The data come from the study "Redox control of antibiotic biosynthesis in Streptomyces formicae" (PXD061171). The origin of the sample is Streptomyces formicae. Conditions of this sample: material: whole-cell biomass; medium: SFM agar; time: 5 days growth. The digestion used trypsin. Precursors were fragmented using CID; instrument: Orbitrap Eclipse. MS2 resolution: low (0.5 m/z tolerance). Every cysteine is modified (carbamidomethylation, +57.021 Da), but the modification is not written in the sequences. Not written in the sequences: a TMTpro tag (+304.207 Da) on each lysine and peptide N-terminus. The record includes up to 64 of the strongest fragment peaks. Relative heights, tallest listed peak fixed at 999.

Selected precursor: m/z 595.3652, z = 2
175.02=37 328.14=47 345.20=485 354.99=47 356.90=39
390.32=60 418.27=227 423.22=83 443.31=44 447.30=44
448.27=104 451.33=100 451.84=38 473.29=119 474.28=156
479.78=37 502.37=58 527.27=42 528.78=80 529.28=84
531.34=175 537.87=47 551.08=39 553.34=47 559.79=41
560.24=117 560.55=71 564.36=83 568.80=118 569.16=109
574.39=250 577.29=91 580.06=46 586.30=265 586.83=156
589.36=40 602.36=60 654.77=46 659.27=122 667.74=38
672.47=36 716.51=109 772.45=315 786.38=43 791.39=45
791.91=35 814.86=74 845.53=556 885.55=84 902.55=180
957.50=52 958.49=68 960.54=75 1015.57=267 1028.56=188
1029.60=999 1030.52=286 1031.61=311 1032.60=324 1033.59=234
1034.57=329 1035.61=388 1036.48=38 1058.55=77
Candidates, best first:
* LLANEGLR	confident, 99%
Modifications: only the fixed ones
Theoretical neutral mass: 1188.7151 Da
Error: +0.6 ppm
Intensity explained: 38%
Bond coverage: 7 of 7
Source protein: Trehalose synthase (KY5_0700, A0A291Q2I5)
Position in protein: 407-414
Measured neutral mass: 1188.716 Da
What each peak is: [(175.02, "y1 +R"), (345.20, "y3 +GL"), (474.28, "y4 +E"), (659.27, "y6 +AN"), (772.45, "y7 +L"), (418.27, "b1 +L"), (531.34, "b2 +L"), (602.36, "b3 +A"), (716.51, "b4 +N"), (845.53, "b5 +E"), (902.55, "b6 +G"), (1015.57, "b7 +L"), (328.14, "y3-NH3"), (885.55, "b6-NH3"), (390.32, "a1"), (574.39, "a3"), (586.30, "precursor-H2O²⁺")]